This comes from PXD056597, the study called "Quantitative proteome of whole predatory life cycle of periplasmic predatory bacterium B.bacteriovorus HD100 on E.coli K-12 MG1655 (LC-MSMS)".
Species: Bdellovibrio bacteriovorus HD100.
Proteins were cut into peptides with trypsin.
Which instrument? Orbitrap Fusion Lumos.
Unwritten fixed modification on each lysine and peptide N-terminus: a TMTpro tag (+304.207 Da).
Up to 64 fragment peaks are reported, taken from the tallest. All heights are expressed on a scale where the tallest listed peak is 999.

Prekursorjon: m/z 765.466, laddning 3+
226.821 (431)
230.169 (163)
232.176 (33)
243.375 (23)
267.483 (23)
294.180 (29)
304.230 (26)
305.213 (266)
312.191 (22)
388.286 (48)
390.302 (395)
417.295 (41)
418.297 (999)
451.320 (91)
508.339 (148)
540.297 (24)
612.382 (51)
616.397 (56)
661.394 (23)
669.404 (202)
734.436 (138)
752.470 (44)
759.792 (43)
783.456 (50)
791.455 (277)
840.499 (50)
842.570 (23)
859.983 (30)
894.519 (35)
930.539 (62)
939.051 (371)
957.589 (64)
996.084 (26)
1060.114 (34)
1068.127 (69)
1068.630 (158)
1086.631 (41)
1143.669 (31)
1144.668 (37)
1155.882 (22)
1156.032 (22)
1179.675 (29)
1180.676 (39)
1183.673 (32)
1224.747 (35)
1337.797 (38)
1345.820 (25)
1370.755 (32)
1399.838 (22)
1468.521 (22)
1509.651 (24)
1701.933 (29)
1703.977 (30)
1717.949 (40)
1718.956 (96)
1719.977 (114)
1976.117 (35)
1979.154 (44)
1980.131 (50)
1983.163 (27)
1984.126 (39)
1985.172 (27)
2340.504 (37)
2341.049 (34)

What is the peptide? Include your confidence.
1. IPTIIDNKGPEGK [0.99]

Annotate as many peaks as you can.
{"294.180": "internal PTI-H2O", "305.213": "cleaved tag", "312.191": "internal PTI", "390.302": "a1", "418.297": "b1", "451.320": "y1", "508.339": "y2", "540.297": "internal PTIID", "612.382": "y6(2+)", "616.397": "b3", "669.404": "y7(2+)", "734.436": "y4", "752.470": "b8(2+)", "759.792": "prec-NH3(3+)", "783.456": "y9(2+)", "791.455": "y5", "842.570": "b5", "930.539": "y12-NH3(2+)", "939.051": "y12(2+)", "957.589": "b6", "1337.797": "y7"}

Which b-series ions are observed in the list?
b1, b3, b5, b6 and b8.